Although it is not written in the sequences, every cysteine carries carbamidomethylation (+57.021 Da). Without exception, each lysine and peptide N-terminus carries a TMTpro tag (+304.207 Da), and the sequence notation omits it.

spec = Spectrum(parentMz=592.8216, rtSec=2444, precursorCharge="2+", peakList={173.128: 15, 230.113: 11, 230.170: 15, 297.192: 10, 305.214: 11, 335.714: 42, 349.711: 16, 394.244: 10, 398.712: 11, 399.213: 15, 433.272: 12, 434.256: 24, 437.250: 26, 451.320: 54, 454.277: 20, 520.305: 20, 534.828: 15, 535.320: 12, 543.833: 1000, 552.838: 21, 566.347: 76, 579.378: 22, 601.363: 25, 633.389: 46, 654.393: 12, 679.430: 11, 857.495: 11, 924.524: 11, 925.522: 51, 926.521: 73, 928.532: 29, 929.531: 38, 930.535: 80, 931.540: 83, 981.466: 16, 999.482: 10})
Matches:
#1 QSLPLS[Phospho]R, probability 70%
Fragment ions:
- prec-H3PO4^2, 543.833
- b3, 633.389
- y4-H3PO4, 454.277
- b2, 520.305
- y6-H3PO4, 654.393
- b1, 433.272
- whole tag, 305.214

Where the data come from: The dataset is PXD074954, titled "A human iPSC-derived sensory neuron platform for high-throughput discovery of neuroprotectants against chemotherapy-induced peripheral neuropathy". Source organism: Homo sapiens. Sample details: run type: fraction series; extract: Fe-NTA phosphopeptide enrichment; fraction: 2. The digesting enzyme was trypsin. Setup: Orbitrap Ascend, HCD.